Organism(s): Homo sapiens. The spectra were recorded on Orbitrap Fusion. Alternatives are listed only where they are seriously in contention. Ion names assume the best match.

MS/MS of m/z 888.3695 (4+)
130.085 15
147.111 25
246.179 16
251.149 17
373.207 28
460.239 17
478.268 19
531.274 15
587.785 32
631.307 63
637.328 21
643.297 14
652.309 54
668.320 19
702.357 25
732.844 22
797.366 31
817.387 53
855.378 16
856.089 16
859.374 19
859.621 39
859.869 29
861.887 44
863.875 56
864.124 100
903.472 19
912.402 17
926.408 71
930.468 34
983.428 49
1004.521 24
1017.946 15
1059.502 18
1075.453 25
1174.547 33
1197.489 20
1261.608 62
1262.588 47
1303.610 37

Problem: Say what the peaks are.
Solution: y1 +K 147.111, y2 +V 246.179, y4 +TM 478.268, y6 +SH 702.357, y7 +D 817.387, y8 +L 930.468, y9 +E 1059.502, y10 +D 1174.547, y10(2+) 587.785, y11 +E 1303.610, y11(2+) 652.309, b10(2+) 668.320, b11(2+) +E 732.844, b12(2+) +E 797.366, b13(2+) +E 861.887, b14(2+) +E 926.408, b15(2+) +N 983.428, y1-NH3 130.085, y11-H2O(2+) 643.297, b16-H3PO4(2+) 1017.946, b17-H3PO4(2+) 1075.453, b19-H3PO4(2+) 1197.489, prec-H3PO4(4+) 863.875, prec-H3PO4(4+) iso1 864.124

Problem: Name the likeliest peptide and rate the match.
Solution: RHEEQQRELEEEEENS[Phospho]DEDELDSHTMVK 0.99

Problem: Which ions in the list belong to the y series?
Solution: y1, y2, y4, y6, y7, y8, y9, y10 and y11.

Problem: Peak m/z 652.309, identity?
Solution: The peak at m/z 652.309 comes from y11(2+), that is, the last 11 residues (EDELDSHTMVK), charge 2+.